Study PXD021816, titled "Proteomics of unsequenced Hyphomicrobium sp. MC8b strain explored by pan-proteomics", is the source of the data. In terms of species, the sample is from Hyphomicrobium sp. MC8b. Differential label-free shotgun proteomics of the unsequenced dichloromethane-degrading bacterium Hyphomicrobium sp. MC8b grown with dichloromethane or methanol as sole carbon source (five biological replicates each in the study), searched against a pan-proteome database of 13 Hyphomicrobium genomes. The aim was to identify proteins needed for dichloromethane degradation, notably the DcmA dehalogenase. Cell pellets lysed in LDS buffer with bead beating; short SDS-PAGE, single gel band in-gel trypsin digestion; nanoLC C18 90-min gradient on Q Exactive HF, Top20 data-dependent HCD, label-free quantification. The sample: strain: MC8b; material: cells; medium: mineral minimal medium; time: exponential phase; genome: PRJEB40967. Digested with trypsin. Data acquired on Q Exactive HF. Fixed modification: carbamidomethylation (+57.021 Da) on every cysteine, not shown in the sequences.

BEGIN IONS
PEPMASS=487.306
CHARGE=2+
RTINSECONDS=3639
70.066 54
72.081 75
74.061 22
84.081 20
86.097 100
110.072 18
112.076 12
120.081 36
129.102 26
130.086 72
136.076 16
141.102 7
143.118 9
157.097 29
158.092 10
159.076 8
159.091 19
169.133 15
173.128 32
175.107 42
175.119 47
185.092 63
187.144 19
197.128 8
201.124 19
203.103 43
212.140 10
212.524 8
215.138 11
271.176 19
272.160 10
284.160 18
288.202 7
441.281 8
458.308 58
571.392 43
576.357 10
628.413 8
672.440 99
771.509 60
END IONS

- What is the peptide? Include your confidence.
  TTVTLGLLR
Posterior probability: 0.99
Alternatives: -

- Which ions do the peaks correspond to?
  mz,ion
72.08,imm V
74.06,a(1)
86.10,imm L/I
158.09,y(1)-NH3
173.13,int TV-CO
175.11,a(2)
175.12,y(1)
185.09,b(2)-H2O
187.14,int TL-CO
197.13,int TL-H2O
201.12,int TV
203.10,b(2)
215.14,int TL
271.18,y(2)-NH3
272.16,int TLG
284.16,b(3)-H2O
288.20,y(2)
441.28,y(4)-NH3
458.31,y(4)
571.39,y(5)
672.44,y(6)
771.51,y(7)

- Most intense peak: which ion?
  The ion observed at m/z 86.097 is imm L/I. It represents the immonium ion of leucine or isoleucine.

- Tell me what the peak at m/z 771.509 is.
  The peak at m/z 771.509 belongs to y(7), i.e. the last 7 residues (VTLGLLR), charge 1+.

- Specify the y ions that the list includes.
  y1, y2, y4, y5, y6 and y7.